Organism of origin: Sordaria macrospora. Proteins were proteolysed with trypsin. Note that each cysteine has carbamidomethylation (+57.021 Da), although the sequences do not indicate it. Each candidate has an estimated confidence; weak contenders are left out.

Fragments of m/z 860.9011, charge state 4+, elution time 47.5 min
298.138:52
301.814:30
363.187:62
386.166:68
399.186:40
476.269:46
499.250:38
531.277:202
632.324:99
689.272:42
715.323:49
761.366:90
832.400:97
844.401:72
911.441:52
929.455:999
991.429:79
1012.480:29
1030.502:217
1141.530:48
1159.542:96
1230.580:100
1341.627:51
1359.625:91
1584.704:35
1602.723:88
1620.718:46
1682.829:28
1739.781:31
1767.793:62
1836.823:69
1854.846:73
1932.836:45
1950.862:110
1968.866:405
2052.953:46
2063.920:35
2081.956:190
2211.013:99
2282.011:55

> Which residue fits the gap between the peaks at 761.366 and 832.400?
The residue matching the gap of 71.034 is alanine (A), residue mass 71.037.

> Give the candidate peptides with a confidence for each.
- DNKSEDSSKPASLSSSFSNIEAETPAETPAESK (confidence 99%)

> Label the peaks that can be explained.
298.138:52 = internal-PAE
301.814:30 = unassigned
363.187:62 = y_3+
386.166:68 = unassigned
399.186:40 = internal-AETP
476.269:46 = unassigned
499.250:38 = unassigned
531.277:202 = y_5+
632.324:99 = y_6+
689.272:42 = b_6+
715.323:49 = b_14-NH3++
761.366:90 = y_7+
832.400:97 = y_8+
844.401:72 = unassigned
911.441:52 = y_9-H2O+
929.455:999 = y_9+
991.429:79 = b_9+
1012.480:29 = y_10-H2O+
1030.502:217 = y_10+
1141.530:48 = b_22++
1159.542:96 = unassigned
1230.580:100 = y_12+
1341.627:51 = b_13-H2O+
1359.625:91 = b_13+
1584.704:35 = unassigned
1602.723:88 = b_16-H2O+
1620.718:46 = b_16+
1682.829:28 = unassigned
1739.781:31 = unassigned
1767.793:62 = b_17+
1836.823:69 = b_18-H2O+
1854.846:73 = b_18+
1932.836:45 = unassigned
1950.862:110 = b_19-H2O+
1968.866:405 = b_19+
2052.953:46 = unassigned
2063.920:35 = b_20-H2O+
2081.956:190 = b_20+
2211.013:99 = b_21+
2282.011:55 = b_22+

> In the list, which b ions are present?
b6, b9, b13, b16, b17, b18, b19, b20, b21 and b22.

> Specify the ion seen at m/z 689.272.
The peak at m/z 689.272 belongs to b_6+, i.e. the first 6 residues (DNKSED), charge 1+.

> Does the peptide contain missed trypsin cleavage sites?
The count is 1, after K3.

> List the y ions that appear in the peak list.
y3, y5, y6, y7, y8, y9, y10 and y12.